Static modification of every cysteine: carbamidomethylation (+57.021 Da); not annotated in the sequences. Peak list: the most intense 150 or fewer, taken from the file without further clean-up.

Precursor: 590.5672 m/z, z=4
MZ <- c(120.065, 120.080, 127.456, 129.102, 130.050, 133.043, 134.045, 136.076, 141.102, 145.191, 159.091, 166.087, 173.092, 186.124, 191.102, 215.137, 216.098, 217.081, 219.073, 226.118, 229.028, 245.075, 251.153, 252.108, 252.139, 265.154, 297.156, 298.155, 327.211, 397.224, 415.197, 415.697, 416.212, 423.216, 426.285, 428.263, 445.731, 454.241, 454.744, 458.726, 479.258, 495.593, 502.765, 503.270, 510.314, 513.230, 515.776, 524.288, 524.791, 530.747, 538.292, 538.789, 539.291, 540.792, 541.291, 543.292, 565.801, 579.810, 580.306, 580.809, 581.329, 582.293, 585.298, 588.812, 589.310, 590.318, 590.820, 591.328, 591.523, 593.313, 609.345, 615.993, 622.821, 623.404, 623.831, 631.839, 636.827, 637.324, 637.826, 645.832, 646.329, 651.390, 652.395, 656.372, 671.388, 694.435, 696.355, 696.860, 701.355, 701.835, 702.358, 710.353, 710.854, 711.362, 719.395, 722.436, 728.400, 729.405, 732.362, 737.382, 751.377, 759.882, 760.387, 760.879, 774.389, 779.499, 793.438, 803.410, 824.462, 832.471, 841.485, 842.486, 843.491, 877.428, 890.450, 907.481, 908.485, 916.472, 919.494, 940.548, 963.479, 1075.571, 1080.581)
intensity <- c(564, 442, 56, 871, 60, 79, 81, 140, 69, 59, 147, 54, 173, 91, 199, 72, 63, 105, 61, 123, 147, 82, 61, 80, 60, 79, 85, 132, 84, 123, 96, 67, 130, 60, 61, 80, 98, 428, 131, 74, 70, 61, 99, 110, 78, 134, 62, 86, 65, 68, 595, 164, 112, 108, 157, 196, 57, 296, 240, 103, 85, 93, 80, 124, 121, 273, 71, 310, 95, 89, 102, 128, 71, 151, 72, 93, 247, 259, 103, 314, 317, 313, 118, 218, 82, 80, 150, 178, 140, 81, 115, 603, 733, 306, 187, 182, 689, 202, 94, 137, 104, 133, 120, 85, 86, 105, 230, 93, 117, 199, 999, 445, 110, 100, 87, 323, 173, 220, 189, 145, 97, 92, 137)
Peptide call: KWIDIHNPATNEVIGRVPQAT
Posterior probability: 99%
PTMs: none
Molecular formula: C105H167N31O31
Monoisotopic mass: 2358.2444 Da
Mass error: -2.0 ppm
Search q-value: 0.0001
Measured neutral mass: 2358.240 Da
Order not fixed by the main ion series: K1-I3, R16-V17, P18-Q19
Peak identities:
ion	m/z
y1	120.07
y2	191.10
y4	416.21
y6	671.39
y7	728.40
y8	841.49
y9	940.55
b3	428.26
b4	543.29
b5	656.37
b6	793.44
b6 2+	397.22
b6 3+	265.15
b7	907.48
b7 2+	454.24
b8 2+	502.77
b9	1075.57
b9 2+	538.29
b10 2+	588.81
b11 2+	645.83
b12 2+	710.35
b13 2+	759.88
y2-H2O	173.09
y8-NH3	824.46
b2-NH3	298.16
b7-NH3	890.45
b7-NH3 2+	445.73
b10-H2O 2+	579.81
b11-H2O 2+	636.83
b11-NH3 2+	637.32
b12-H2O 2+	701.36
b12-NH3 2+	701.84
b13-NH3 2+	751.38
internal-TN	216.10
internal-PQ	226.12
internal-HN	252.11
internal-PQA	297.16
internal-IGR	327.21
internal-WID	415.20
internal-VIGR	426.29
internal-IDIH	479.26
internal-PATNE	513.23
imm(W)	159.09
b7 2+ isotope	454.74
b8 2+ isotope	503.27
b9 2+ isotope	538.79
b9 2+ 2nd isotope	539.29
b10 2+ isotope	589.31
b11-NH3 2+ isotope	637.83
b11 2+ isotope	646.33
b12 2+ isotope	710.85
b12 2+ 2nd isotope	711.36
y7 isotope	729.41
b13 2+ isotope	760.39
y8 isotope	842.49
y8 2nd isotope	843.49
b7 isotope	908.49

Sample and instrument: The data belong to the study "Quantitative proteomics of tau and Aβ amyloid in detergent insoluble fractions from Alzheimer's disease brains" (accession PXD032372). Sample organism: Homo sapiens. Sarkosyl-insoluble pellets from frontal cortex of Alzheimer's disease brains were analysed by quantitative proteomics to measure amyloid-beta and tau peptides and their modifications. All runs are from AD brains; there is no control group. The peptides result from digestion with Lys-N. Note that the data were acquired on Orbitrap Eclipse with HCD fragmentation.